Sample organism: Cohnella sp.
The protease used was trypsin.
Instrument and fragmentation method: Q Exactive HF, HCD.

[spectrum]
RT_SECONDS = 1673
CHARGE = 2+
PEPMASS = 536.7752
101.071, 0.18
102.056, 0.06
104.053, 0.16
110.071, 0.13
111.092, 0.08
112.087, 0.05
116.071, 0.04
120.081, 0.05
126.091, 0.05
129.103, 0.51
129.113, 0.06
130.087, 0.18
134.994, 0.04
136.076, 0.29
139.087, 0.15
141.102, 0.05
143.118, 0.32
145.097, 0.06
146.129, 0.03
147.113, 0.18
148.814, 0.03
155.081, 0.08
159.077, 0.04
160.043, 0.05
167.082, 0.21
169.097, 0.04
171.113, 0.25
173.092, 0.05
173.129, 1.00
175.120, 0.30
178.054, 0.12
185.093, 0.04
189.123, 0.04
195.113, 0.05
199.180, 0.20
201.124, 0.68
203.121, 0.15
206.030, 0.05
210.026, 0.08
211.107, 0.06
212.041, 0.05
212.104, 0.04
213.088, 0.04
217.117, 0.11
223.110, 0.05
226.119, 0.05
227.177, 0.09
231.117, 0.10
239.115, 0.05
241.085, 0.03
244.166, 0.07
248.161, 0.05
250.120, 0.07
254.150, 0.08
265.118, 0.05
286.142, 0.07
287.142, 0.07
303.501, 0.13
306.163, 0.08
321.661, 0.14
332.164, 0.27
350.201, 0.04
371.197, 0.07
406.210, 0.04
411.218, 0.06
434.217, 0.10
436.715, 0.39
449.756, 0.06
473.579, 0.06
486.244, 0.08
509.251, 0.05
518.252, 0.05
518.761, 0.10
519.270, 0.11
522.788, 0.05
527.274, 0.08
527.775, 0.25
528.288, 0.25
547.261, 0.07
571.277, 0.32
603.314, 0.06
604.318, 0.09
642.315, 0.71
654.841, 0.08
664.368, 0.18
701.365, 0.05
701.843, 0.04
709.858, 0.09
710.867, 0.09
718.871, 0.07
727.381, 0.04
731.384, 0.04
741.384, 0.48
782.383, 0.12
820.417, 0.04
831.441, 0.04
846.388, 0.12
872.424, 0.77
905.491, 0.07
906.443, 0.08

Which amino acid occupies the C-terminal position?
Arginine (R).

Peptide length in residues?
Its length is 9 residues.

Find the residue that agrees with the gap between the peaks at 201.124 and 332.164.
A gap of 131.040 fits methionine (M), residue mass 131.040.

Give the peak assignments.
175.12 y1, 306.16 y2, 434.22 y3, 571.28 y4, 286.14 y4++, 642.32 y5, 321.66 y5++, 741.38 y6, 371.20 y6++, 872.42 y7, 436.72 y7++, 201.12 b2, 332.16 b3, 173.13 a2, 143.12 internal VA-CO, 171.11 internal VA, 203.12 internal VM-CO, 231.12 internal VM, 101.07 imm Q, 104.05 imm M, 110.07 imm H, 112.09 imm R-NH3, 129.11 imm R

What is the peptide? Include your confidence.
* TVMVAHQMR - 0.99

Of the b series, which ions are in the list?
b2 and b3.

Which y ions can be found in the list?
y1, y2, y3, y4, y5, y6 and y7.

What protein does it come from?
Putative dehydrogenase (DFP98_12629, A0A3D9INJ7, Cohnella phaseoli), residues 122 to 130 (not unique: other genes encoding it, 1).